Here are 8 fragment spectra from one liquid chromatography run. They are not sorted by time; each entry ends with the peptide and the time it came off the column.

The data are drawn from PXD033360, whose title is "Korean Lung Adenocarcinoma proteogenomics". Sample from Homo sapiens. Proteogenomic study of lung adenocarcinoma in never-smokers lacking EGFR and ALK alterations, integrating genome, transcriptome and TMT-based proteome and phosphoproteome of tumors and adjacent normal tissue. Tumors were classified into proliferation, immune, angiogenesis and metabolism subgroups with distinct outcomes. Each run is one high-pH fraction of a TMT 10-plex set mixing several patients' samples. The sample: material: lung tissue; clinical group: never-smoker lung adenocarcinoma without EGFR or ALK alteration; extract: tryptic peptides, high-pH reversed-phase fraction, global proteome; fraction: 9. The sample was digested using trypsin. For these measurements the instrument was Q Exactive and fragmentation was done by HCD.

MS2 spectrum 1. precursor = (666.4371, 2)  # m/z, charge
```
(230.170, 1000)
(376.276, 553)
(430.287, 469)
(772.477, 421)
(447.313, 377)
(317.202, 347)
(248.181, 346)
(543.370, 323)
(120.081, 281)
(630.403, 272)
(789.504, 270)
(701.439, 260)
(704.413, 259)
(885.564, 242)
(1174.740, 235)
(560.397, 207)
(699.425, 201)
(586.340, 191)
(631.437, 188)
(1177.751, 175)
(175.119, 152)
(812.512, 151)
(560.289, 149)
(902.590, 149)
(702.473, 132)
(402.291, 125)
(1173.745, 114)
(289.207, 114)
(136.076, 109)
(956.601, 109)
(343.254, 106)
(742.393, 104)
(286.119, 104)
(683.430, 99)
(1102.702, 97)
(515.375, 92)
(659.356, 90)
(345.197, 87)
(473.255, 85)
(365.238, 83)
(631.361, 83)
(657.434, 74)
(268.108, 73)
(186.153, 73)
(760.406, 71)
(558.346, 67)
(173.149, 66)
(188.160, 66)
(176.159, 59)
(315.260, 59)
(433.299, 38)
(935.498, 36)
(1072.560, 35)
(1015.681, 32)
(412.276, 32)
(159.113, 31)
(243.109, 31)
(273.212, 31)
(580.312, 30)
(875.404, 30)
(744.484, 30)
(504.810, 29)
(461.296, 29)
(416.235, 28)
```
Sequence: [+229.1629]-SLLSAALAK[+229.1629], probability 99%
Fragment assignments:
intact tag 230.170
a1 289.207
b1 317.202
y1 376.276
a2 402.291
b2-H2O 412.276
b2 430.287
y2 447.313
a3 515.375
b3 543.370
y3 560.397
b4 630.403
y4 631.437
p-H2O++ 657.434
b5-H2O 683.430
b5 701.439
y5 702.473
a6 744.484
b6 772.477
y6 789.504
b7 885.564
y7 902.590
b8 956.601
y8 1015.681
Retention time: 156.1 min

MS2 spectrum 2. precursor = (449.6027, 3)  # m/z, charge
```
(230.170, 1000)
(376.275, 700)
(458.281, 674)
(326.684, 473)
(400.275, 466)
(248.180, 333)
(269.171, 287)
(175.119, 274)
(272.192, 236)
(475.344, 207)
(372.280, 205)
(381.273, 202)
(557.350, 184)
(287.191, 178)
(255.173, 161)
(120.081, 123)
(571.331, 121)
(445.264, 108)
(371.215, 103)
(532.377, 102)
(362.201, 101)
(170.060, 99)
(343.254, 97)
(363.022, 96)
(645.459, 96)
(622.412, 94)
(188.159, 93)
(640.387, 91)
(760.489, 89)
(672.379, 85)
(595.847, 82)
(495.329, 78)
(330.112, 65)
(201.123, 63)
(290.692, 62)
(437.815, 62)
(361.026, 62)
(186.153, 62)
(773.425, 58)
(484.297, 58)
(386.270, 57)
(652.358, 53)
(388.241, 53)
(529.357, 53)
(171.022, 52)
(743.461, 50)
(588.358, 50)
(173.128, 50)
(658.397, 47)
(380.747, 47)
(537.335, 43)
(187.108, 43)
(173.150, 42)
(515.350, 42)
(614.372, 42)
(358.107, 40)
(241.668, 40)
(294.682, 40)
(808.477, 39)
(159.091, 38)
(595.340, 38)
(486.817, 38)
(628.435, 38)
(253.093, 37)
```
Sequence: [+229.1629]-LDVTTSIGRR, probability 99%
Fragment assignments:
y1 175.119
intact tag 230.170
y5++ 294.682
b1 343.254
y3-NH3 371.215
y3 388.241
y8++ 445.264
b2 458.281
y4-NH3 484.297
a3 529.357
b3 557.350
y5-NH3 571.331
y5 588.358
b4-H2O 640.387
b4 658.397
y6-NH3 672.379
y7-NH3 773.425
Probably co-isolated: [+229.1629]-GIHDAFVK[+229.1629] [z=3] - y1 376.275, b2 400.275, y2 475.344, b3 537.335, y3 622.412, b4 652.358, y5 808.477
Retention time: 113.1 min

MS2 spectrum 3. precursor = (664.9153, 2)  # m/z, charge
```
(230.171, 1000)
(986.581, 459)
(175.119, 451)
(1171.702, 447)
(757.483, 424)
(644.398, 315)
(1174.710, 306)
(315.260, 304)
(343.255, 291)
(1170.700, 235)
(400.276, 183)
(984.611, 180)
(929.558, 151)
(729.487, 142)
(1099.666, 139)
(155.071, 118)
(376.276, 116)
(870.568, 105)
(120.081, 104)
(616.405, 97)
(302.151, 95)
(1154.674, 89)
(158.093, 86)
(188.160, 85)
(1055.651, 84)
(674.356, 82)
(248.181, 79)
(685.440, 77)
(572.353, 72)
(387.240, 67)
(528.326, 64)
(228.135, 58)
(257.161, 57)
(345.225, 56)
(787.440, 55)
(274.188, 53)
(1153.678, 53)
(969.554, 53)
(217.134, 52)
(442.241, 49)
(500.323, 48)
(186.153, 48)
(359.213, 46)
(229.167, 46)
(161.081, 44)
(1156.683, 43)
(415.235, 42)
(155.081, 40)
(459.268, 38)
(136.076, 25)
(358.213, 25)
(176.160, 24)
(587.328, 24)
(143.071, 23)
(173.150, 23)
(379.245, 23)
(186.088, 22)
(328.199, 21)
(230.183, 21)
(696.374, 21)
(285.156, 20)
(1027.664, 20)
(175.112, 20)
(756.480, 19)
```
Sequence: [+229.1629]-LGPFLLNAVR, probability 99%
Fragment assignments:
imm. F 120.081
internal GP 155.081
y1-NH3 158.093
y1 175.119
internal NA 186.088
internal LN 228.135
intact tag 230.171
y2-NH3 257.161
y2 274.188
internal NAV 285.156
internal GPF 302.151
a1 315.260
y3-NH3 328.199
b1 343.255
y3 345.225
internal PFL 358.213
b2 400.276
internal GPFL 415.235
y4-NH3 442.241
y4 459.268
y5 572.353
a4 616.405
b4 644.398
y6 685.440
a5 729.487
b5 757.483
b6 870.568
y8 929.558
y9-NH3 969.554
b7 984.611
y9 986.581
b8 1055.651
Retention time: 168.6 min

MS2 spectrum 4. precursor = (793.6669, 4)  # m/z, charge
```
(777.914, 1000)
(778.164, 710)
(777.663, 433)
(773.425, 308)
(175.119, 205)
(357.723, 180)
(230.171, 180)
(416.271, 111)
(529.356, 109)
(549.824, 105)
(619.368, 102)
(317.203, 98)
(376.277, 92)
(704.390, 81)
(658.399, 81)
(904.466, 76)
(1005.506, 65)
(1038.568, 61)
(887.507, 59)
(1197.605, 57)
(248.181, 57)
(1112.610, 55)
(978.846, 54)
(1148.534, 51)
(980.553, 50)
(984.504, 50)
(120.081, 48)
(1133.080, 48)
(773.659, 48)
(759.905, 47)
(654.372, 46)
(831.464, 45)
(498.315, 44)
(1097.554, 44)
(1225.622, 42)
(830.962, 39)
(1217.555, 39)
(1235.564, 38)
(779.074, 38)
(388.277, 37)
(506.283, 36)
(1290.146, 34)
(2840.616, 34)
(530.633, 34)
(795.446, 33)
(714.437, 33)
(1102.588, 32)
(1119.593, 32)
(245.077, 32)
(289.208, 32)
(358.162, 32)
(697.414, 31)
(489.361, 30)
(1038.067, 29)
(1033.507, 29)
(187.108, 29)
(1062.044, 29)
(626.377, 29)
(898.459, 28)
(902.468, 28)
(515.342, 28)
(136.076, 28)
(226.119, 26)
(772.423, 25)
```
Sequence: [+229.1629]-SVLEDMEDSVLAVM[+15.9949]PPDIAAEAQALRR, probability 90%
Fragment assignments:
y1 175.119
internal SV 187.108
intact tag 230.171
internal ED 245.077
a1 289.208
b1 317.203
y6++ 357.723
internal LED 358.162
a2 388.277
b2 416.271
y4-NH3 498.315
y4 515.342
b3 529.356
y10++ 549.824
y5-NH3 626.377
b4 658.399
y6-NH3 697.414
y13++ 704.390
y6 714.437
b5 773.425
p-CH4SO++++ 777.663
y14++ 777.914
b6 904.466
b7 1033.507
b8 1148.534
b9-H2O 1217.555
b9 1235.564
Retention time: 171.1 min

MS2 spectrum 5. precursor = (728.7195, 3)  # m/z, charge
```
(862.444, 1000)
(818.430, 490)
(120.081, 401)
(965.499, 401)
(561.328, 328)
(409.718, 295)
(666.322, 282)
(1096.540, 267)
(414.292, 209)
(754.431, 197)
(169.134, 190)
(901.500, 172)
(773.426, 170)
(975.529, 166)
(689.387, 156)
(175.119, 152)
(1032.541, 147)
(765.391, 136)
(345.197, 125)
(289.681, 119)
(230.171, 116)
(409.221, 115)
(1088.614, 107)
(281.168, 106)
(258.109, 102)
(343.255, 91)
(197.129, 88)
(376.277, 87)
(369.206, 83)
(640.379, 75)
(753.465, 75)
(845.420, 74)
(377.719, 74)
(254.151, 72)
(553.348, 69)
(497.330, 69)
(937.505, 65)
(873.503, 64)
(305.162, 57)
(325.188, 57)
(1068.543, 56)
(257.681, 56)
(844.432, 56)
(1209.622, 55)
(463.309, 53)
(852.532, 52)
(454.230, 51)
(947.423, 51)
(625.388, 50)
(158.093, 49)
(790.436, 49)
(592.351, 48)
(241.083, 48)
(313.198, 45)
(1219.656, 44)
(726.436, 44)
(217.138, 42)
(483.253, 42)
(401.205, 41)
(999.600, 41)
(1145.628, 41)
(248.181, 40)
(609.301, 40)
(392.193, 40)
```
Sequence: [+229.1629]-LAM[+15.9949]QEFMILPVGAESFR, probability 99%
Fragment assignments:
imm. F 120.081
y1-NH3 158.093
internal PV-CO 169.134
y1 175.119
internal PV 197.129
intact tag 230.171
internal PVG 254.151
internal QE 258.109
y2-NH3 305.162
internal PVGA 325.188
b1 343.255
y3-NH3 392.193
y3 409.221
b2 414.292
internal PVGAE 454.230
b3-CH4SO 497.330
b3 561.328
y5 609.301
b4-CH4SO 625.388
y6 666.322
b4 689.387
b5-CH4SO 754.431
y7 765.391
a5 790.436
b5 818.430
y8-H2O 844.432
y8-NH3 845.420
y8 862.444
b6-CH4SO 901.500
a6 937.505
b6 965.499
y9 975.529
b7-CH4SO 1032.541
a7 1068.543
y10 1088.614
b7 1096.540
b8-CH4SO 1145.628
b8 1209.622
y11 1219.656
Retention time: 173.1 min

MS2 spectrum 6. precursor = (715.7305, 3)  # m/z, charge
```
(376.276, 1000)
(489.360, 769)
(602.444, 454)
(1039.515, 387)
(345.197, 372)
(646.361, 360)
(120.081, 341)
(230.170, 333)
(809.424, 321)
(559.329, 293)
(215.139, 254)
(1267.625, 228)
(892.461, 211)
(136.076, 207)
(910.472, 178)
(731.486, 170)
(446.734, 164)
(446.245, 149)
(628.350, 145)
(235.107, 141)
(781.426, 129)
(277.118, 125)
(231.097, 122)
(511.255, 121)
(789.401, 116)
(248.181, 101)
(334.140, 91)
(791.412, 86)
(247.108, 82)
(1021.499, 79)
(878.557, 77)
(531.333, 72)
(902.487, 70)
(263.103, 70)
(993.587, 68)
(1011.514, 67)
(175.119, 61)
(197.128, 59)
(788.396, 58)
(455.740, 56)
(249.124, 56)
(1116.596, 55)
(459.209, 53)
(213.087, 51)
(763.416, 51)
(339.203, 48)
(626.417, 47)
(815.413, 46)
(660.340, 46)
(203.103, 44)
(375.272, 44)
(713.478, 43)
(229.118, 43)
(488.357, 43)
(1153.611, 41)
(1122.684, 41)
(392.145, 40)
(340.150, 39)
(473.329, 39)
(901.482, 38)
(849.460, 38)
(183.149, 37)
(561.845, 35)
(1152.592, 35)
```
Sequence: [+229.1629]-DTISYTELDFELIK[+229.1629], probability 99%
Fragment assignments:
imm. F 120.081
imm. Y 136.076
internal TI-H2O 197.128
internal TE-CO 203.103
internal TE-H2O 213.087
internal TI 215.139
internal LD 229.118
intact tag 230.170
internal TE 231.097
internal DF-CO 235.107
internal FE-CO 249.124
internal DF 263.103
internal FE 277.118
b1 345.197
y1 376.276
internal DFE 392.145
b2 446.245
internal TELD 459.209
y2 489.360
a3 531.333
b3 559.329
y3 602.444
b4-H2O 628.350
b4 646.361
y4-H2O 713.478
y4 731.486
a5 781.426
b5-H2O 791.412
b5 809.424
y5 878.557
b6-H2O 892.461
b6 910.472
y6 993.587
a7 1011.514
b7-H2O 1021.499
b7 1039.515
b8 1152.592
b9 1267.625
Retention time: 174.6 min

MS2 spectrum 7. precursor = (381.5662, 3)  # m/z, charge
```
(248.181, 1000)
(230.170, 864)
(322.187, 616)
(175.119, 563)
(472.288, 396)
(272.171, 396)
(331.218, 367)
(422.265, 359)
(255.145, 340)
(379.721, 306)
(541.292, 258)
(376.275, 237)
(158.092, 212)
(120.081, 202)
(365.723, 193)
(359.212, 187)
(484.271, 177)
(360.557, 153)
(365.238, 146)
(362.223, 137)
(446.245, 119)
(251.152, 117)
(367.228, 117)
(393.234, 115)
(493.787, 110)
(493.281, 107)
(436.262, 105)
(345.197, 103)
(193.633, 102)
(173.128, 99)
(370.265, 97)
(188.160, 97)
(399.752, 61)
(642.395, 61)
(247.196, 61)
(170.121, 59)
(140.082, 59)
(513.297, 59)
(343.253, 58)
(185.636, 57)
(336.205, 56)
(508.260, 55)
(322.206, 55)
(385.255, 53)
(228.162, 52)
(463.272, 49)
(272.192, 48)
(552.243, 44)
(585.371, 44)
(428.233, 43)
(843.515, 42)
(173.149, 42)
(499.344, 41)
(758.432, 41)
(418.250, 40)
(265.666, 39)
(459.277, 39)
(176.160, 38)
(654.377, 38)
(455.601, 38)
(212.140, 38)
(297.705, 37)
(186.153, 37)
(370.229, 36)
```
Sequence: [+229.1629]-DRGLSIPR, probability 99%
Fragment assignments:
y1-NH3 158.092
y1 175.119
intact tag 230.170
b2++ 251.152
y2-NH3 255.145
y2 272.171
b4++ 336.205
b1 345.197
b5++ 379.721
y3 385.255
y7++ 399.752
b6++ 436.262
y4 472.288
b2-NH3 484.271
b3-NH3 541.292
y5 585.371
y6 642.395
b4-NH3 654.377
b5 758.432
Retention time: 96.7 min

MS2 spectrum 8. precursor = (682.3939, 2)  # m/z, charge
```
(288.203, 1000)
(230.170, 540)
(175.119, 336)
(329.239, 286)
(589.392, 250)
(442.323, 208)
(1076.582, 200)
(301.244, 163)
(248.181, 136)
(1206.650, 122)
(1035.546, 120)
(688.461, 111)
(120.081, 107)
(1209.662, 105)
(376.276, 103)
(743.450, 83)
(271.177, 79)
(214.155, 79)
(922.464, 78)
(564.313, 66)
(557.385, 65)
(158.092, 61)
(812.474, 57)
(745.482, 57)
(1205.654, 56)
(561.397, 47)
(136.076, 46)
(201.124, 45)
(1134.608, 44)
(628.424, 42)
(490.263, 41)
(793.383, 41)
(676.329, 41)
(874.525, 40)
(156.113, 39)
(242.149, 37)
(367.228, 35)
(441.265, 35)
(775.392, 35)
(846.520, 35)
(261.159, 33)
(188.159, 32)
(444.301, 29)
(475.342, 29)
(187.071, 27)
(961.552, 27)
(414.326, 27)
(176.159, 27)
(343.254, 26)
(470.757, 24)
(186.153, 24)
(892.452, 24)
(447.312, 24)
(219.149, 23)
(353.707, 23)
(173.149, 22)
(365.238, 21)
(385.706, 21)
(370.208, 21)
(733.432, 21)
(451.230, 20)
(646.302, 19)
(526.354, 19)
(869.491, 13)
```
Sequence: [+229.1629]-VLFVGESDIR, probability 99%
Fragment assignments:
imm. F 120.081
y1-NH3 158.092
y1 175.119
internal GE 187.071
intact tag 230.170
internal LF 261.159
y2-NH3 271.177
y2 288.203
a1 301.244
b1 329.239
a2 414.326
b2 442.323
y4 490.263
a3 561.397
b3 589.392
y6 676.329
b4 688.461
b5 745.482
y7 775.392
b6 874.525
y8 922.464
b7 961.552
y9 1035.546
b8 1076.582
Retention time: 153.9 min